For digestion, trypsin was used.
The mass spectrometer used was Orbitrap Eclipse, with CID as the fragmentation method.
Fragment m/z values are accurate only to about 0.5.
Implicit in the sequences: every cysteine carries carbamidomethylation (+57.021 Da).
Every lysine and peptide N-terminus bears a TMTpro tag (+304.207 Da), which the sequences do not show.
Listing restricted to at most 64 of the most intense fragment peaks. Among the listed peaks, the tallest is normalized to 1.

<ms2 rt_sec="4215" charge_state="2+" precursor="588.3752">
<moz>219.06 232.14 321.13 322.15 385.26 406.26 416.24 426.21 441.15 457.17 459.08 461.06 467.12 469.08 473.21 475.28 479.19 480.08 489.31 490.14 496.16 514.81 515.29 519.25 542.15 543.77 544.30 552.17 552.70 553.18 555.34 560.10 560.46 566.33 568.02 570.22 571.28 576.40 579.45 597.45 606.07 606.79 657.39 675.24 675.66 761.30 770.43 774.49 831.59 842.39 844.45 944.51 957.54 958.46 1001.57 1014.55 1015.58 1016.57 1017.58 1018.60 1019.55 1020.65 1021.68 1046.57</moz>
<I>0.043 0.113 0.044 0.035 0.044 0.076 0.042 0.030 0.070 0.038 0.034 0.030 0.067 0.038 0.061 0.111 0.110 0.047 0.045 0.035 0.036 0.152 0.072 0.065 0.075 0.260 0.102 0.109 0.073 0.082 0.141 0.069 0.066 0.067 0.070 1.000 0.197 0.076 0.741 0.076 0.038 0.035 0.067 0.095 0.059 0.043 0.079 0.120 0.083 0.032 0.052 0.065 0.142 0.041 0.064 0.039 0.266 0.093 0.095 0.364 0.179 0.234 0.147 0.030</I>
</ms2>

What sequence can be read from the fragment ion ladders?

The precursor appears at m/z 588.3752 with charge 2+; its neutral mass is 1174.736 Da.

b-ion series, N-terminus onward, starting at 1.007 (a proton):
b1 406.26: +405.25 = T with the terminal +304.21
b2 519.25: +112.99 = L/I
b3 576.40: +57.15 = G
b4 675.24: +98.84 = V
b5 774.49: +99.25 = V
b6 831.59: +57.10 = G
b7 944.51: +112.92 = L/I
b8 1001.57: +57.06 = G
From: last b ion; to: whole peptide (MH+ - H2O); difference: 156.16 = R

TLGVVGLGR, calculated mass 1174.736 Da, is the peptide that was matched. The steps do not tell L from I, so the letters chosen there are not shown by the ladders.

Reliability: 0.99
Annotation:
- 232.14: y2
- 770.43: y8
- 406.26: b1
- 519.25: b2
- 576.40: b3
- 675.24: b4
- 774.49: b5
- 831.59: b6
- 944.51: b7
- 1001.57: b8
- 385.26: y4-NH3
- 579.45: precursor-H2O++